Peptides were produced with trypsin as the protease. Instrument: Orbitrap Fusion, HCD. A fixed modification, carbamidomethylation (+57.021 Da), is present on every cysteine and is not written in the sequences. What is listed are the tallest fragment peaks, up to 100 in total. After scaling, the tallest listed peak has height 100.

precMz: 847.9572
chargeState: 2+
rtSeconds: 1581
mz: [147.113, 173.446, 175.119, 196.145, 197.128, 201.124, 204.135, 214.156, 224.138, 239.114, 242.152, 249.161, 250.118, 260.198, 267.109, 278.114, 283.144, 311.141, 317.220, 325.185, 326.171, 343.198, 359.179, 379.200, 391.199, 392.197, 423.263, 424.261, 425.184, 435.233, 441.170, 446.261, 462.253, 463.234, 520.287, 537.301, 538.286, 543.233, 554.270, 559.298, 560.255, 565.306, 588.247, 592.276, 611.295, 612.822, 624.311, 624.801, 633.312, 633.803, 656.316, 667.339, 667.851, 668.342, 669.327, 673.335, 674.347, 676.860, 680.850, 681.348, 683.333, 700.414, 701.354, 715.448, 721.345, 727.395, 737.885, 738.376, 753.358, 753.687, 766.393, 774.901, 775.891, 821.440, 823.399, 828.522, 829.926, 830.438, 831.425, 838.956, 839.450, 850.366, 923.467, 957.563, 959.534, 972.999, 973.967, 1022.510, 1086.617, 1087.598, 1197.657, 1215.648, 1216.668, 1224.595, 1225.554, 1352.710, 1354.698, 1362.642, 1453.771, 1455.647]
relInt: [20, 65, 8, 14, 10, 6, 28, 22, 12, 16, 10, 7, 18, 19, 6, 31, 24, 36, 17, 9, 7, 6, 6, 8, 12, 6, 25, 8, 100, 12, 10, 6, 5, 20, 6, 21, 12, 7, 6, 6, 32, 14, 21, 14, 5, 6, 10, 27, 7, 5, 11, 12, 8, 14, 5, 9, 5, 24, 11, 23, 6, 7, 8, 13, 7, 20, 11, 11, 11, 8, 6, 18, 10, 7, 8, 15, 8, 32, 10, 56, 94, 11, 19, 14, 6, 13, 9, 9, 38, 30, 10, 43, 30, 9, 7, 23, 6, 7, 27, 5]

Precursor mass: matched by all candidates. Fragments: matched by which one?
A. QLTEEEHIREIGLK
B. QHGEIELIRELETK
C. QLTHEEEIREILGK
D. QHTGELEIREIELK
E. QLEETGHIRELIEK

C. Totals of matched b and y ions: 13 for A, 2 for B, 16 for C, 3 for D and 5 for E.

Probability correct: 0.99
Assigned peaks:
y1: 147.11
y2: 204.14
y3: 317.22
y6: 715.45
y7: 828.52
y8: 957.56
y9: 1086.62
y10: 1215.65
y11: 1352.71
y11++: 676.86
y12: 1453.77
y12++: 727.40
b2: 242.15
b3: 343.20
b10++: 633.31
b13++: 774.90
y10-H2O: 1197.66
y11-H2O++: 667.85
y11-NH3++: 668.34
b2-H2O: 224.14
b3-H2O: 325.19
b3-NH3: 326.17
b4-H2O: 462.25
b4-NH3: 463.23
b5-NH3: 592.28
b7-NH3: 850.37
b7-H2O++: 425.18
b10-H2O++: 624.31
b10-NH3++: 624.80
b11-H2O++: 680.85
b11-NH3++: 681.35
b12-NH3++: 737.89
b13-NH3++: 766.39
a2: 214.16
parent-H2O++: 838.96
parent-NH3++: 839.45
int(TH): 239.11
int(HE): 267.11